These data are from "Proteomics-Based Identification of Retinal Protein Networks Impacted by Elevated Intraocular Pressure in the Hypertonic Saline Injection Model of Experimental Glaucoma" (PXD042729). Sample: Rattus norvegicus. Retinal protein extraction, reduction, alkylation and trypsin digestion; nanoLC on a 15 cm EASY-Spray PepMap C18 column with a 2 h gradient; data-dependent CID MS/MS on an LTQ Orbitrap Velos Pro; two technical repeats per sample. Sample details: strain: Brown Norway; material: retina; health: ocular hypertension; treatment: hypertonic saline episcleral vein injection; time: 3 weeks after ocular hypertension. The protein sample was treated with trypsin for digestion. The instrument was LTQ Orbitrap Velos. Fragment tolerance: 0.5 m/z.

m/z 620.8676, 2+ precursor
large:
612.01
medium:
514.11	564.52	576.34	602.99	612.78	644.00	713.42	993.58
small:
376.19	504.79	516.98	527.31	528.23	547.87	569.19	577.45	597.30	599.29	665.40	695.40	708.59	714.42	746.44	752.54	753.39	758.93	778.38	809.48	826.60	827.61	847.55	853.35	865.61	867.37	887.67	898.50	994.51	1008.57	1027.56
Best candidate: ITEALHSIKTK
Match probability: 99%
PTMs: none | Elemental formula: C55H97N15O17 | Matched intensity: 65% | Bonds covered: 8 of 10 | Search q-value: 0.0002 | Protein match: Carbonic anhydrase 2 (Ca2, P27139) | Protein positions: 159-169 | Protein's organism: Rattus norvegicus | Measured neutral mass: 1239.721 Da | Residues the ladder does not order: E3-A4, T10-K11
Interpreted peaks: 376.19 -> y3, 514.11 -> y9 2+, 564.52 -> y10 2+, 576.34 -> y5, 612.01 -> precursor-H2O 2+, 665.40 -> b6, 695.40 -> y6-H2O, 713.42 -> y6, 714.42 -> y6 M+1, 752.54 -> b7, 809.48 -> y7-NH3, 826.60 -> y7, 827.61 -> y7 M+1, 847.55 -> b8-H2O, 865.61 -> b8, 993.58 -> b9, 994.51 -> b9 M+1, 1008.57 -> y9-H2O